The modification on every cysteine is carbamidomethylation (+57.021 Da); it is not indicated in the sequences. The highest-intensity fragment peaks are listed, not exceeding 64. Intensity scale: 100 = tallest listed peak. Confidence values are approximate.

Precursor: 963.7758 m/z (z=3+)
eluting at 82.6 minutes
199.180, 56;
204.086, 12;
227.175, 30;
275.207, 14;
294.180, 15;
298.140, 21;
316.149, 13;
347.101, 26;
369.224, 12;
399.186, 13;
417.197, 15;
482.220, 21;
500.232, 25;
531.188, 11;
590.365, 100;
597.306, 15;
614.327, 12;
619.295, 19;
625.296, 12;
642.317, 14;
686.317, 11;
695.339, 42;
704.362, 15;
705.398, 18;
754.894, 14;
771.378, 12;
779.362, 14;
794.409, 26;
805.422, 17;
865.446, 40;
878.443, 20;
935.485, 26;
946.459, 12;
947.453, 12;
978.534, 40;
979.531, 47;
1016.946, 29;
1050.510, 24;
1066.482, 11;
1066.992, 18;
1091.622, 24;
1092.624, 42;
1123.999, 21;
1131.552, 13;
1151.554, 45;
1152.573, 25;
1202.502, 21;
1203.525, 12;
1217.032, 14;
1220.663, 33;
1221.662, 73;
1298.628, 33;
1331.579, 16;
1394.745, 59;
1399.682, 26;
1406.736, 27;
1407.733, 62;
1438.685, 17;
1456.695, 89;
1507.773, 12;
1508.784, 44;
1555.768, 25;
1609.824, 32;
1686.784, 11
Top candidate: LLN[Deamidated]NWDVCADMVGTFTDTEDPAKFK via the M+1 peak
Probability correct: 65%
Alternatives: LLNN[Deamidated]WDVCADMVGTFTDTEDPAKFK via the M+1 peak [20%]
Annotation for the first candidate: y2 at 294.18 | y5 at 590.37 | y6 at 705.40 | y8 at 935.49 | y9 at 1050.51 | y10 at 1151.55 | y11 at 1298.63 | y12 at 1399.68 | y13 at 1456.70 | y14 at 1555.77 | y15 at 1686.78 | y18^2 at 1016.95 | y19^2 at 1066.48 | y20^2 at 1124.00 | y21^2 at 1217.03 | y23^2 at 1331.58 | b2 at 227.18 | b5 at 642.32 | b10 at 1202.50 | y13-H2O at 1438.69 | b5-NH3 at 625.30 | a2 at 199.18 | a5 at 614.33 | int. CAD at 347.10 | y19^2 M+1 at 1066.99

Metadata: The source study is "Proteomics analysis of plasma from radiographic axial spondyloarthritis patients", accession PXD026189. The sample is from Homo sapiens. The sample: material: depleted plasma; treatment: adalimumab; clinical group: axial spondyloarthritis, responder. The digest was prepared with trypsin. Data were collected on Q Exactive HF.